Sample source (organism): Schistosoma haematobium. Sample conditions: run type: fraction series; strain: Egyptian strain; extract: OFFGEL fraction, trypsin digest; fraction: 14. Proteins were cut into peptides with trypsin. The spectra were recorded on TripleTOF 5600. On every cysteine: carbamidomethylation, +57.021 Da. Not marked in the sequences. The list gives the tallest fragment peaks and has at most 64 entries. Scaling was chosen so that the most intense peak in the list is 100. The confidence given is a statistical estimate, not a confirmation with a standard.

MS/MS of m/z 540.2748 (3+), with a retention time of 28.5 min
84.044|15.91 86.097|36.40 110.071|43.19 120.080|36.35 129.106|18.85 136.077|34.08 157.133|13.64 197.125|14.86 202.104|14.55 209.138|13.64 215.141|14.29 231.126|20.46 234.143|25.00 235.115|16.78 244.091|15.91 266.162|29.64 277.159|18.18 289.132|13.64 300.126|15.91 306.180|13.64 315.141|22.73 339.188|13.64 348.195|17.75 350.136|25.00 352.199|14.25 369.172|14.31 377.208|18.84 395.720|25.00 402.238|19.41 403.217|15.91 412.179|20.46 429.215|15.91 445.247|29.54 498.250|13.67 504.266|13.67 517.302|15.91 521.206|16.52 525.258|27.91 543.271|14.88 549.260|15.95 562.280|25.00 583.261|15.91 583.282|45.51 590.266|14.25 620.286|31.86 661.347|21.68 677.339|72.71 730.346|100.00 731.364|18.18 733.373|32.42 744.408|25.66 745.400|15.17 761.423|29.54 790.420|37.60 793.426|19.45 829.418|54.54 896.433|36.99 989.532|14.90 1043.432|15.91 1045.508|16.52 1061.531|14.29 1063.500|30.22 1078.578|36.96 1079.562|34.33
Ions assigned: 234.143 (y2 +SK), 583.282 (y5 +SDF), 730.346 (y6 +F), 829.418 (y7 +V), 266.162 (b2 +KH), 549.260 (b5 +PGE), 677.339 (b6 +Q), 790.420 (b7 +I), 395.720 (b7++), 445.247 (b8++ +V), 562.280 (b10++ +FS), 620.286 (y11-NH3++), 402.238 (b4-H2O), 403.217 (b4-NH3), 202.104 (b4-NH3++), 350.136 (FSD internal), 412.179 (PGEQ internal), 84.044 (Imm-E-H2O), 86.097 (Imm-L/I), 110.071 (Imm-H), 120.080 (Imm-F)
First choice: KHPGEQIVFSDFSK
Chance of being right: 0.99
Modifications: none | Elemental formula: C74H111N19O22 | Calculated monoisotopic mass: 1617.8151 Da | Error: -7.7 ppm | Explained intensity: 46% | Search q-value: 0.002